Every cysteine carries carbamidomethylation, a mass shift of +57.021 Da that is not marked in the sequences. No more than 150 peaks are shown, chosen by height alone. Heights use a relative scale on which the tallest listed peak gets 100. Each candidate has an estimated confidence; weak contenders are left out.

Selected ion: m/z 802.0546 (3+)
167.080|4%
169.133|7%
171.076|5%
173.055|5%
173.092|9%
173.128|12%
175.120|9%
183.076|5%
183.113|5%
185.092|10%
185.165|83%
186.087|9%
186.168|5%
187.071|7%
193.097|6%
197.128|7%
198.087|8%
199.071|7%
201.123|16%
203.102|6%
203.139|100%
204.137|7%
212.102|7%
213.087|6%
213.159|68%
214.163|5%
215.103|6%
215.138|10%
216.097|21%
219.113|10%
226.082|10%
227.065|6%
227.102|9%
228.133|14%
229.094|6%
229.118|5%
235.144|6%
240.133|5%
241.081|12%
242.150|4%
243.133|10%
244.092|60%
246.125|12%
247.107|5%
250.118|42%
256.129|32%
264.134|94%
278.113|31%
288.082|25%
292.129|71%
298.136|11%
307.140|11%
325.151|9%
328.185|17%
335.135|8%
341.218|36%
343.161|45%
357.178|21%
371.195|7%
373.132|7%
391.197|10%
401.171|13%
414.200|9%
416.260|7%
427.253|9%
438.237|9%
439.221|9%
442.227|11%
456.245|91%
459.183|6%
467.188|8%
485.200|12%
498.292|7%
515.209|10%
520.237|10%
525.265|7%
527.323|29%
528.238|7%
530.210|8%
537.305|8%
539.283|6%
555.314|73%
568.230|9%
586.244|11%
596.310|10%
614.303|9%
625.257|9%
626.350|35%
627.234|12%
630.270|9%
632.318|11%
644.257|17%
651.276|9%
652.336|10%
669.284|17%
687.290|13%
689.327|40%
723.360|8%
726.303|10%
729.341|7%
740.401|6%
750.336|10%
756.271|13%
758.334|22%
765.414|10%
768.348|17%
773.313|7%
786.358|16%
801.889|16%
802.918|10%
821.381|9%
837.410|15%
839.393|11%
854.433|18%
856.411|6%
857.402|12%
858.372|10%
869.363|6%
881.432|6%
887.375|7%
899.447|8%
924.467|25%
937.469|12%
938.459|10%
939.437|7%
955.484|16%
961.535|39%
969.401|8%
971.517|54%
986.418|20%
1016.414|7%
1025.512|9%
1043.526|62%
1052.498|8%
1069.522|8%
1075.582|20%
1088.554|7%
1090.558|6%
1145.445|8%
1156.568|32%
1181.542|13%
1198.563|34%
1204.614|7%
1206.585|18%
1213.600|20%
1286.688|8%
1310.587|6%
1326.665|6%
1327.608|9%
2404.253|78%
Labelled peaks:
203.139	y2 +LA
1206.585	y13
213.159	b2 +LV
341.218	b3 +Q
456.245	b4 +D
555.314	b5 +V
626.350	b6 +A
854.433	b8 +NN
955.484	b9 +T
1069.522	b10 +N
1198.563	b11 +E
1327.608	b12 +E
438.237	b4-H2O
439.221	b4-NH3
537.305	b5-H2O
723.360	b7-NH3
837.410	b8-NH3
937.469	b9-H2O
938.459	b9-NH3
1052.498	b10-NH3
1181.542	b11-NH3
1310.587	b12-NH3
185.165	a2
244.092	int(AGD)
343.161	int(VQD)
373.132	int(NEE)
414.200	int(QDVA)
442.227	int(VQDV)
459.183	int(NTNE)
186.168	a2 iso1
214.163	b2 iso1
Leading candidate: LVQDVANNTNEEAGDGTTTATVLA (strong)
Theoretical neutral mass: 2403.1401 Da; Precursor error: +0.8 ppm; Share of listed intensity explained: 33%; Cleavages seen: 11 of 23; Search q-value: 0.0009; Species: Mus musculus; Neutral mass: 2403.142 Da; Cleavage: one end was not made by the enzyme; Order taken from the database: L1-V2, A13-V22, L23-A24

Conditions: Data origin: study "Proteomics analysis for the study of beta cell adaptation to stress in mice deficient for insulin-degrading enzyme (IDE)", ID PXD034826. Biological source: Mus musculus. Experimental condition: strain: NOD; material: pancreatic islets. Cleaved with trypsin. Data were collected on timsTOF. Where isotope peaks gave a fragment's charge, it was converted to its singly charged m/z.